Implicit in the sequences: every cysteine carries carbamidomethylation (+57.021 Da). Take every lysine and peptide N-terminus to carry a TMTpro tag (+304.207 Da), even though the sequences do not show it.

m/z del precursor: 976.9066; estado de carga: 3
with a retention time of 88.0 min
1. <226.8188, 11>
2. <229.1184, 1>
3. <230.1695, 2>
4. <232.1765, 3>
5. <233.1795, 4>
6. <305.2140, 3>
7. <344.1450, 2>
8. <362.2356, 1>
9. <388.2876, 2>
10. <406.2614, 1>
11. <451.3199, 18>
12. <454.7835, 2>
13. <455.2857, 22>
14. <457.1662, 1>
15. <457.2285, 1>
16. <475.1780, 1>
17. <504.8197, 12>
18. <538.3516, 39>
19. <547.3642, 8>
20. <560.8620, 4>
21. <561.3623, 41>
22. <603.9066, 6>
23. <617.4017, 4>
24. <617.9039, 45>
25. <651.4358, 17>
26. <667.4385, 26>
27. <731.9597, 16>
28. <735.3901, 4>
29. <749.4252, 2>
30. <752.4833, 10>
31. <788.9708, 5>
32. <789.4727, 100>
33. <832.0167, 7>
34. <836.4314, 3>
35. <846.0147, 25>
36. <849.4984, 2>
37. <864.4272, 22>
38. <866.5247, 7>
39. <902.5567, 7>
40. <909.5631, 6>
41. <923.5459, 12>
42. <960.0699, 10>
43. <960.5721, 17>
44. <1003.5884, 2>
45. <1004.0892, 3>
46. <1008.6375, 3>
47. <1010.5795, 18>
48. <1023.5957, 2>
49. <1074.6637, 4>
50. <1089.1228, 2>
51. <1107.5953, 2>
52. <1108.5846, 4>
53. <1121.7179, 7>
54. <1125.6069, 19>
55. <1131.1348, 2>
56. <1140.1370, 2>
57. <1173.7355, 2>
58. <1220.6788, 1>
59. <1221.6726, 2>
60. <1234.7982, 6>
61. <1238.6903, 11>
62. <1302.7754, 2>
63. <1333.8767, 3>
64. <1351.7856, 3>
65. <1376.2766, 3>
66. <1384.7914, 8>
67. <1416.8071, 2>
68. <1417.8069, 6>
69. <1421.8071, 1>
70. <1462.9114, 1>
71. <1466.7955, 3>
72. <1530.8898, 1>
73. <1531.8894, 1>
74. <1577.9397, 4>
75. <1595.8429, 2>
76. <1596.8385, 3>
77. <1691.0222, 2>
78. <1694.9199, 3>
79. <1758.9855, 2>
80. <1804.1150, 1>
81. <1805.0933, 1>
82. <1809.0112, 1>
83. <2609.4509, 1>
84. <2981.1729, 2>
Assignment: GKDVLIVEDIIDSGNTLSK
Confidence in the match: near certain, 99%
Modifications: only the fixed ones; Elemental formula: C111[13C]21H225N25[15N]6O41; Bonds covered: 17 of 18
Annotation: {"789.4727": "b(9)^2", "617.9039": "b(6)^2", "561.3623": "b(5)^2", "538.3516": "y(2)", "667.4385": "b(7)^2", "846.0147": "b(10)^2", "455.2857": "b(3)^2", "1125.6069": "y(8)", "451.3199": "y(1)", "1010.5795": "y(7)", "960.5721": "b(12)^2 isotope", "651.4358": "y(3)", "731.9597": "b(8)^2", "504.8197": "b(4)^2", "923.5459": "y(6)", "1238.6903": "y(9)", "752.4833": "y(4)", "960.0699": "b(12)^2", "1121.7179": "b(5)", "902.5567": "b(11)^2", "866.5247": "y(5)", "1234.7982": "b(6)", "909.5631": "b(3)", "1577.9397": "b(9)", "1108.5846": "y(8)-NH3", "1004.0892": "b(13)^2 isotope", "1333.8767": "b(7)", "1596.8385": "y(12) isotope", "305.2140": "cleaved tag", "1466.7955": "y(11)", "1008.6375": "b(4)", "1351.7856": "y(10)", "1694.9199": "y(13)", "1107.5953": "y(8)-H2O", "849.4984": "y(5)-NH3", "1089.1228": "b(15)^2", "1131.1348": "b(16)-NH3^2", "1691.0222": "b(10)", "1221.6726": "y(9)-NH3", "1595.8429": "y(12)", "344.1450": "internal-VED", "1003.5884": "b(13)^2", "1462.9114": "b(8)", "1220.6788": "y(9)-H2O", "457.2285": "internal-IVED", "229.1184": "internal-VE", "362.2356": "b(1)", "1804.1150": "b(11)"}

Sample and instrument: Digestion was done with trypsin. The instrument used was Orbitrap Fusion Lumos.